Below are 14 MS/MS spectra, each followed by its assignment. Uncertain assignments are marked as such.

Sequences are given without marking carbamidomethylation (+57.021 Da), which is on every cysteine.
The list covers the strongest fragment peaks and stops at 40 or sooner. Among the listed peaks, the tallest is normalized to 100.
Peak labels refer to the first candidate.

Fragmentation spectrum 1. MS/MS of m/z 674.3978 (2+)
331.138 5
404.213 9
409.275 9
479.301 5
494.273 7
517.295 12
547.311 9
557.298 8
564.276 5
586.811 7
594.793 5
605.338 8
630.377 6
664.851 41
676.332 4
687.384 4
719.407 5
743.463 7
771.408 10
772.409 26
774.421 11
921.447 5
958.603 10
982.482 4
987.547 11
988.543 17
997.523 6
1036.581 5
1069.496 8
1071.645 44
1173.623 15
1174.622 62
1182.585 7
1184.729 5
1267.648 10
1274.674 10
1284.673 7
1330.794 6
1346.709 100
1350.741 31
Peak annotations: y(4) (404.213), y(8)^2 (479.301), y(5) (517.295), b(4) (605.338), y(6) (630.377), y(7) (743.463), y(9) (1071.645), y(10) (1184.729)
Top hit: YLNK[+86.0368]ILIEAGK
Probability: 90%
Matched intensity: 17%
Backbone bonds with an ion: 7 of 10

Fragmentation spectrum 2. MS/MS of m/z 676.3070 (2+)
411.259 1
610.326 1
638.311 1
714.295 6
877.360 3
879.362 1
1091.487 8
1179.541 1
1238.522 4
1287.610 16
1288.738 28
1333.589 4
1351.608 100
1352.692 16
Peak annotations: b(3)-CH4SO (411.259), a(4) (610.326), b(4) (638.311), y(7) (714.295), y(8) (877.360), y(9) (1091.487), y(10) (1238.522), prec (1351.608)
Top hit: LM[+15.9949]K[+86.0368]YGGHGYSH
Probability: 40%
Lower-ranked matches: none of these, probability 60%

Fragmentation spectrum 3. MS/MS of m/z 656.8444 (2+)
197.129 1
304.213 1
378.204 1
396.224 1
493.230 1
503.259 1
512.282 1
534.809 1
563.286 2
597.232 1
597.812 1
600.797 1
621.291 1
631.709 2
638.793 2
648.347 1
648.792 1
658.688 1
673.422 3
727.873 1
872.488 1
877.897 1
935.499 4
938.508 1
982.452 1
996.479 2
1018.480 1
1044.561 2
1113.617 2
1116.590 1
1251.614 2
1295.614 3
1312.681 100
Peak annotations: b(2) (378.204), b(3) (493.230), y(7) (673.422), y(9) (935.499), b(8) (996.479), prec (1312.681)
Top hit: YK[+86.0368]DM[+15.9949]GTVVLGK
Probability: 40%
Lower-ranked matches: none of these, probability 60%

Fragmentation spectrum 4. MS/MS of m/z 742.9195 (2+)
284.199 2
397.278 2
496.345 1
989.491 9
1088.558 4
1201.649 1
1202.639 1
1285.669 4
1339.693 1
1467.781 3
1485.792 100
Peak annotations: b(3) (284.199), b(4) (397.278), b(5) (496.345), y(8) (989.491), y(9) (1088.558), y(10) (1201.649)
Top hit: GIILVGNEEQK[+86.0368]AK
Probability: 35%
Lower-ranked matches: none of these, probability 65%

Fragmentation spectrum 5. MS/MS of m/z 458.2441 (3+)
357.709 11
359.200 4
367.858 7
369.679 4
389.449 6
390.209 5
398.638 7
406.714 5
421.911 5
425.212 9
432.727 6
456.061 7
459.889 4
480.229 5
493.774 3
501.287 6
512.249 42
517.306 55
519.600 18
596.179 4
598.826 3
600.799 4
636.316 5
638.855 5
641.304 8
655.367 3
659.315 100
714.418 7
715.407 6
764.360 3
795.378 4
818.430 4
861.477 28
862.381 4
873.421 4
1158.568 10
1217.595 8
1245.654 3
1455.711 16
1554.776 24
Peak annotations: b(5)^2 (357.709), a(3) (359.200), y(3) (425.212), y(7)^2 (493.774), y(4) (512.249), y(5)-H2O (641.304), y(5) (659.315), b(5) (714.418), b(6) (861.477)
Top hit: RTEIK[+86.0368]FSSYR
Probability: 40%
Lower-ranked matches: none of these, probability 60%

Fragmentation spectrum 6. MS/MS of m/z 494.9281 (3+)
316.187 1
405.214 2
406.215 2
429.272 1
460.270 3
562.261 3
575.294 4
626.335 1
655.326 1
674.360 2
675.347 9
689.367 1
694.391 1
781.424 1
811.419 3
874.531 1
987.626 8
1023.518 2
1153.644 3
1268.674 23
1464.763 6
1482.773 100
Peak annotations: b(6)^2 (405.214), y(6)^2 (406.215), y(3) (460.270), y(4) (575.294), y(9)-NH3^2 (626.335), b(5)-NH3 (655.326), y(5) (674.360), y(6) (811.419), b(8) (1023.518), y(8) (1153.644), y(9) (1268.674), prec (1482.773)
Top hit: DVDKK[+86.0368]HVDWVR
Probability: 55%
Lower-ranked matches: DVDK[+86.0368]KHVDWVR, probability 35%
Too few site-determining ions to place the modification firmly.

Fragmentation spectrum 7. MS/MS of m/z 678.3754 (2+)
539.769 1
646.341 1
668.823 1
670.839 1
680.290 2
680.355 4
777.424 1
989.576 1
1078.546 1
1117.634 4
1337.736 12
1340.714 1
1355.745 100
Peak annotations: y(6) (777.424), y(8) (989.576), y(10) (1117.634), prec (1355.745)
Top hit: HTGAVLK[+86.0368]GPFSR
Probability: 35%
Lower-ranked matches: none of these, probability 65%

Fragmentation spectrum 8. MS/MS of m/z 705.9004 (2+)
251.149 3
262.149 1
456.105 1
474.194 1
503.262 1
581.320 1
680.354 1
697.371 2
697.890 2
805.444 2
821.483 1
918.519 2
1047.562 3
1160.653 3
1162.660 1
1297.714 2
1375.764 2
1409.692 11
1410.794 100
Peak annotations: b(2) (251.149), y(2) (262.149), y(6) (805.444), y(7) (918.519), y(8) (1047.562), y(9) (1160.653), y(10) (1297.714), prec (1410.794)
Top hit: LHLELK[+86.0368]ESLSR
Probability: 40%
Lower-ranked matches: none of these, probability 60%

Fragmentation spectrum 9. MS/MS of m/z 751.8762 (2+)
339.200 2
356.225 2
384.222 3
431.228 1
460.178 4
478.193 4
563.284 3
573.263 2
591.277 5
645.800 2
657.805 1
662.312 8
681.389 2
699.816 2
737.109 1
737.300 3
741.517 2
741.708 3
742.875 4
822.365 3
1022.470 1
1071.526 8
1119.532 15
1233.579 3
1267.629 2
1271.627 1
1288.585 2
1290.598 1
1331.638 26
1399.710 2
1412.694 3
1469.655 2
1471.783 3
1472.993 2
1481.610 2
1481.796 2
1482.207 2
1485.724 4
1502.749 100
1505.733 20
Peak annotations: a(4) (356.225), b(4) (384.222), y(11)^2 (645.800), b(6) (681.389), prec-H2O^2 (742.875), y(7) (822.365), y(8) (1022.470), y(9) (1119.532), y(10) (1233.579), y(11) (1290.598), prec (1502.749)
Top hit: VLGNPK[+72.0211]SDEMNVK
Probability: 30%
Lower-ranked matches: VLGNPKSDEMNVK[+72.0211], probability 5%; none of these, probability 65%
Too few site-determining ions to place the modification firmly.

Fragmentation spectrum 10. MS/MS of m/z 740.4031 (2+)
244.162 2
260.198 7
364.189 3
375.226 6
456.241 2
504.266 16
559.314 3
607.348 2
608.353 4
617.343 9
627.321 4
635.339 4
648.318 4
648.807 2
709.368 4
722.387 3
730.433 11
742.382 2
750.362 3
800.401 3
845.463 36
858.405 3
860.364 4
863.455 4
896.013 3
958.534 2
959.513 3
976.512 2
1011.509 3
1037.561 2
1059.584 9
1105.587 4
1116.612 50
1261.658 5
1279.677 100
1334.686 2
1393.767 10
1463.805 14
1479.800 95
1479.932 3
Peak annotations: y(2) (260.198), b(3) (364.189), y(3) (375.226), y(4) (504.266), a(5) (607.348), y(5) (617.343), b(5) (635.339), y(6) (730.433), b(6) (750.362), y(7) (845.463), b(7) (863.455), b(8)-H2O (958.534), b(8)-NH3 (959.513), y(8) (1059.584), b(9) (1105.587), y(9) (1116.612), y(10)-H2O (1261.658), y(10) (1279.677), prec (1479.800)
Top hit: SLYGK[+86.0368]DLIEDLK
Probability: 90%
Matched intensity: 82%
Backbone bonds with an ion: 9 of 11

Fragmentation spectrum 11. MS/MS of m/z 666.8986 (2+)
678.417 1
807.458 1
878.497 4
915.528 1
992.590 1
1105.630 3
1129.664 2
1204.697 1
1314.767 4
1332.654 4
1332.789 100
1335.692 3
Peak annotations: y(5) (678.417), y(6) (807.458), y(7) (878.497), b(8) (915.528), y(9) (1105.630), b(9) (1129.664), y(10) (1204.697), prec (1332.789)
Top hit: KVNLAELFK[+86.0368]GK
Probability: 40%
Lower-ranked matches: none of these, probability 60%

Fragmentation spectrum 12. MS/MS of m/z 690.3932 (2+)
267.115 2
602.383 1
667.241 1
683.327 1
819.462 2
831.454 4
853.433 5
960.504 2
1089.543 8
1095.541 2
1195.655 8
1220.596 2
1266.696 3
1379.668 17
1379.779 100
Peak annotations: b(6) (819.462), y(7) (853.433), y(9) (1195.655), y(10) (1266.696), prec (1379.779)
Top hit: LAK[+86.0368]KYEATLEK
Probability: 20%
Lower-ranked matches: LAKK[+86.0368]YEATLEK, probability 20%; none of these, probability 60%
Too few site-determining ions to place the modification firmly.

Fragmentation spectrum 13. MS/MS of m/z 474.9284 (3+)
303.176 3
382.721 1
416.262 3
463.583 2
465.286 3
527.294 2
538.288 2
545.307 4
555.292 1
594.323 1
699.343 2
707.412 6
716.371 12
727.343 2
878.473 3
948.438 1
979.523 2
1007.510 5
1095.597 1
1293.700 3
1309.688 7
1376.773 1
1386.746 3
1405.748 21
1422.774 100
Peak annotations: y(2) (303.176), b(6)^2 (382.721), y(3) (416.262), b(3) (465.286), y(4)-H2O (527.294), y(4) (545.307), internal-K[+86.0368]HLE (594.323), y(6)-NH3 (699.343), b(5) (707.412), y(6) (716.371), b(7) (878.473), a(8) (979.523), b(8) (1007.510), y(10) (1309.688), prec (1422.774)
Top hit: LK[+86.0368]HLEGNELQR
Probability: 90%
Matched intensity: 81%
Backbone bonds with an ion: 7 of 10

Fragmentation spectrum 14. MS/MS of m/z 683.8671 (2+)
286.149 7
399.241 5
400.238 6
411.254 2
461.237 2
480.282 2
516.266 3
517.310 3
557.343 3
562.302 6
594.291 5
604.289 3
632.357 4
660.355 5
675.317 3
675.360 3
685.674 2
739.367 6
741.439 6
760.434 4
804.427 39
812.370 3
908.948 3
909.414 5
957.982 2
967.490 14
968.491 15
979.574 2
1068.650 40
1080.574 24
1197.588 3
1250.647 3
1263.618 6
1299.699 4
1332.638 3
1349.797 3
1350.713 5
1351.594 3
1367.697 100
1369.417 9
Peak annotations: b(3) (399.241), b(4) (562.302), y(4) (594.291), y(6) (804.427), y(7) (967.490), y(7)+i (968.491), y(8) (1080.574)
Top hit: VWIYPIK[+72.0211]SCK with an M+1 precursor
Probability: 35%
Lower-ranked matches: VWIYPIKSCK[+72.0211] with an M+1 precursor, probability 5%; none of these, probability 60%
Too few site-determining ions to place the modification firmly.

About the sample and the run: The sample originates from Mus musculus. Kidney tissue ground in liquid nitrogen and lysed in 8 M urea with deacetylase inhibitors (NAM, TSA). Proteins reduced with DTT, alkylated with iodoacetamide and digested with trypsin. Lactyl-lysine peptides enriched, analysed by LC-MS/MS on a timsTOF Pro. Proteolytic enzyme: trypsin. Measurements were performed with timsTOF Pro as the instrument. Note that fragments of known charge are reported as if singly charged.